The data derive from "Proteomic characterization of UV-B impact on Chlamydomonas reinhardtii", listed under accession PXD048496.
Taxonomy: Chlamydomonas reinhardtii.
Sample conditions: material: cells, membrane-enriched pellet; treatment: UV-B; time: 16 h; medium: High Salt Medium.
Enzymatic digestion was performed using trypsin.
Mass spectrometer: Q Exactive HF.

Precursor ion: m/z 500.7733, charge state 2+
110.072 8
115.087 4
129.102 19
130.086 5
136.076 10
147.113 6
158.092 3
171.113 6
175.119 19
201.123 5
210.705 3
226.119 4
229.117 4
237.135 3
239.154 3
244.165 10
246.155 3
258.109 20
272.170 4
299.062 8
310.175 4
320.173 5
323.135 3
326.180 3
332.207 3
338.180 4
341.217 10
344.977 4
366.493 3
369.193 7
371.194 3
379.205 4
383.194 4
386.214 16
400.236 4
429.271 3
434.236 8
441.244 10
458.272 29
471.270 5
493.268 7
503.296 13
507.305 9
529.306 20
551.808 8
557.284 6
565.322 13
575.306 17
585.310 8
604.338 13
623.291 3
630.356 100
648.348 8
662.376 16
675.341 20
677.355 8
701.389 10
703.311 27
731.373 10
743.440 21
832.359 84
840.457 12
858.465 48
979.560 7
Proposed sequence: AADLTAPSVR (confidence 99%)
PTMs: none
Calculated monoisotopic mass: 999.5349 Da
Backbone bonds with an ion: 6 of 9
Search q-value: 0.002
From protein: PDZ domain-containing protein (CHLRE_12g498500v5, A0A2K3D3G2)
Residues the ladder does not order: P7-V9
Fragment assignments:
115.087  a(2)
158.092  y(1)-17
175.119  y(1)
258.109  b(3)
371.194  b(4)
441.244  y(4)-17
458.272  y(4)
529.306  y(5)
630.356  y(6)
743.440  y(7)
840.457  y(8)-18
858.465  y(8)